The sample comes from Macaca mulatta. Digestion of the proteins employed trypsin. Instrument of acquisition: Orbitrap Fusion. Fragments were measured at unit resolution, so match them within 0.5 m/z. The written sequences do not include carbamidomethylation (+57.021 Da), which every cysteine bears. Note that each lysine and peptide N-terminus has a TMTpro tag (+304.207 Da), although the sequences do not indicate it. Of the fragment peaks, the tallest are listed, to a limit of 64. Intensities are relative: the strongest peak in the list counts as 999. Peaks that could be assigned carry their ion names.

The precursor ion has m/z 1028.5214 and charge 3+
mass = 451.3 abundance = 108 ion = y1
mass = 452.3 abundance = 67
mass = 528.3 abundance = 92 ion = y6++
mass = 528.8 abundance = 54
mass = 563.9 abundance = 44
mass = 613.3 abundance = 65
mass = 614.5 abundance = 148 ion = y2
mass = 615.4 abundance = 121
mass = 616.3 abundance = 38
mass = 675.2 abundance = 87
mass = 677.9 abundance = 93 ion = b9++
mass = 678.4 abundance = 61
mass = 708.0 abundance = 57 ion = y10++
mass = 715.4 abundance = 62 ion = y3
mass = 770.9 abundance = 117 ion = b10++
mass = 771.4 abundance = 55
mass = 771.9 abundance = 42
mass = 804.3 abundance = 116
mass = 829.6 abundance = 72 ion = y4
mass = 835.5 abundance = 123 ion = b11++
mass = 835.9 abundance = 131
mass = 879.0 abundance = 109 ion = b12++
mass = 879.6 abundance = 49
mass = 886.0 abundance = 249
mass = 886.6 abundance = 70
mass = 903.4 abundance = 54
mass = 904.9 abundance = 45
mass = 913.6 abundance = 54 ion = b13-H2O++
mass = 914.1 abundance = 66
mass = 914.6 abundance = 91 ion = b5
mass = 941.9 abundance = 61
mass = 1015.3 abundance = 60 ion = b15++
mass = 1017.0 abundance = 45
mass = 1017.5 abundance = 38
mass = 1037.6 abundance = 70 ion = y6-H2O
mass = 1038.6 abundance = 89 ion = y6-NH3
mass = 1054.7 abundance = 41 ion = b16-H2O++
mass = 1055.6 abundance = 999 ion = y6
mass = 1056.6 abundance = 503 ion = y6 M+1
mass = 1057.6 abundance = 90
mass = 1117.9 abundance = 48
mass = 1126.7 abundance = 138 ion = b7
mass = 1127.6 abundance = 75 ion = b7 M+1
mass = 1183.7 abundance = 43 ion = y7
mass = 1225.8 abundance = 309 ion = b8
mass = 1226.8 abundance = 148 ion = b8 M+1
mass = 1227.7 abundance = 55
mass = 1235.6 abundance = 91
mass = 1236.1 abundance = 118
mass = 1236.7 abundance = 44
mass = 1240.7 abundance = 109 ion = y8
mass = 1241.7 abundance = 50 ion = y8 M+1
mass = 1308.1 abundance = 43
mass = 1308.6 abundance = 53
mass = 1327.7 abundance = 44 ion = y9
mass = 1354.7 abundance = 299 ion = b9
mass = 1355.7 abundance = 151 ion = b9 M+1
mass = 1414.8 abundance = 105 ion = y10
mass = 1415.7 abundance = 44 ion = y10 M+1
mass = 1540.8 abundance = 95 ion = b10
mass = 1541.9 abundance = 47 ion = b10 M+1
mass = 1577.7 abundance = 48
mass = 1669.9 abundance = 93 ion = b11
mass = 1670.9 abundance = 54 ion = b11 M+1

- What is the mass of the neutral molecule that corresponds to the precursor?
  (m/z − 1.00728) × 3 = 3082.542 Da.

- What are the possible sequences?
  FYPSDIVVEWESSGQPENTYK, 99%

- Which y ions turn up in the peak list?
  y1, y2, y3, y4, y6, y7, y8, y9 and y10.

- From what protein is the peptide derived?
  IGHG1*03 (IGHG1, A0AA48P936), residues 257 to 277; it is shared, with other genes numbering 2.

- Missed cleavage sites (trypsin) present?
  There are none.